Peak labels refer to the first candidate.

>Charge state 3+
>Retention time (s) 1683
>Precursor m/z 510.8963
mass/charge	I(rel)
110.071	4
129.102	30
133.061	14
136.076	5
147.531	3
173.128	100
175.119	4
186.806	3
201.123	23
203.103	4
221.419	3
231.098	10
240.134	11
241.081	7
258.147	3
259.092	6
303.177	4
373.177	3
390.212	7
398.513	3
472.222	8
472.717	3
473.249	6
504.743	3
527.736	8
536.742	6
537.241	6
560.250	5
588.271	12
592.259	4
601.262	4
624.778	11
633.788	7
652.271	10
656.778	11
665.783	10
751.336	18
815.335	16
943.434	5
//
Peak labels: 175.12 y1, 303.18 y3, 390.21 y4, 537.24 y5, 652.27 y6, 815.34 y7, 943.43 y8, 472.22 y8²⁺, 536.74 y9²⁺, 601.26 y10²⁺, 665.78 y11²⁺, 201.12 b2, 373.18 y4-NH3, 473.25 y5-CH4SO, 588.27 y6-CH4SO, 751.34 y7-CH4SO, 504.74 y9-CH4SO²⁺, 527.74 y9-H2O²⁺, 592.26 y10-H2O²⁺, 633.79 y11-CH4SO²⁺, 656.78 y11-H2O²⁺, 173.13 a2, 231.10 int EE-CO, 240.13 int EK-H2O, 241.08 int EE-H2O, 258.15 int EK, 259.09 int EE, 136.08 Imm-Y
Match: SLEEEKYDM[Oxidation]SGAR
Reliability: 99%
Modifications: oxidation on M9 | Monoisotopic mass: 1529.6668 Da | Backbone bonds with an ion: 10 of 12 | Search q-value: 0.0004 | Neutral mass: 1529.667 Da | Residues whose order the peaks leave open: S1-L2, G11-A12

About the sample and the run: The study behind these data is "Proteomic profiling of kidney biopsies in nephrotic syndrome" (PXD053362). Biological source: Homo sapiens. Recorded for this sample: material: laser-microdissected kidney biopsy tissue (FFPE); clinical group: idiopathic nephrotic syndrome. Proteolysis: trypsin. Instrument: Orbitrap Exploris 480, HCD.